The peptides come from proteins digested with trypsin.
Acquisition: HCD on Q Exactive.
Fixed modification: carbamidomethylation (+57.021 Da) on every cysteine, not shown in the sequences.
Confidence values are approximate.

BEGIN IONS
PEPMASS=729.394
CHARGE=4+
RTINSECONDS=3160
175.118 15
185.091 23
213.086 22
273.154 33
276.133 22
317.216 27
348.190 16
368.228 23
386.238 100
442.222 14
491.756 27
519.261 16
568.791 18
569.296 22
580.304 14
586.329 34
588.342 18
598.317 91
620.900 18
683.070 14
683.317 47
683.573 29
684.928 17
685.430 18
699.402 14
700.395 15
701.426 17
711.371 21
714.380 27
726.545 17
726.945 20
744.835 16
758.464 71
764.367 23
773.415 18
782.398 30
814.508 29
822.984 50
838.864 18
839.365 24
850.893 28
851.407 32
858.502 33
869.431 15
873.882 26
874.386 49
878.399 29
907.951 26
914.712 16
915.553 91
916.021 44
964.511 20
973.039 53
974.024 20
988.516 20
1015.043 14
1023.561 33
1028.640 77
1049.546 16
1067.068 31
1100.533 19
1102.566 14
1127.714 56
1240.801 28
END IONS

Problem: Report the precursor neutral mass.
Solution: From (m/z − 1.00728) × 4 we get 2913.547 Da.

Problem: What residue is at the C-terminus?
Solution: Lysine (K).

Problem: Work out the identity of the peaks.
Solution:
* 317.216 = y3
* 588.342 = y5
* 701.426 = y6
* 814.508 = y7
* 915.553 = y8
* 1028.640 = y9
* 1127.714 = y10
* 1240.801 = y11
* 620.900 = y11 2+
* 684.928 = y12 2+
* 758.464 = y13 2+
* 822.984 = y14 2+
* 858.502 = y15 2+
* 973.039 = y17 2+
* 1023.561 = y18 2+
* 1067.068 = y19 2+
* 273.154 = b3
* 386.238 = b4
* 598.317 = b6
* 348.190 = b7 2+
* 782.398 = b8
* 869.431 = b9
* 1015.043 = y18-NH3 2+
* 368.228 = b4-H2O
* 580.304 = b6-H2O
* 185.091 = internal PS
* 213.086 = internal PD
* 276.133 = internal FQ
* 685.430 = y12 2+ isotope

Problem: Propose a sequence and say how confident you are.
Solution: SGKLPDPSSTDNAEFQLVLTIIRDGLK (almost certain)

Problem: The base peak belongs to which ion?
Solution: m/z 386.238 is labelled b4, which refers to the first 4 residues (SGKL), charge 1+.

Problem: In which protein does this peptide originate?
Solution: Adenosylhomocysteinase (LOC104235111, A0A1U7XBS1, Nicotiana sylvestris), residues 160 to 186; the same sequence is also encoded elsewhere (other genes: 1).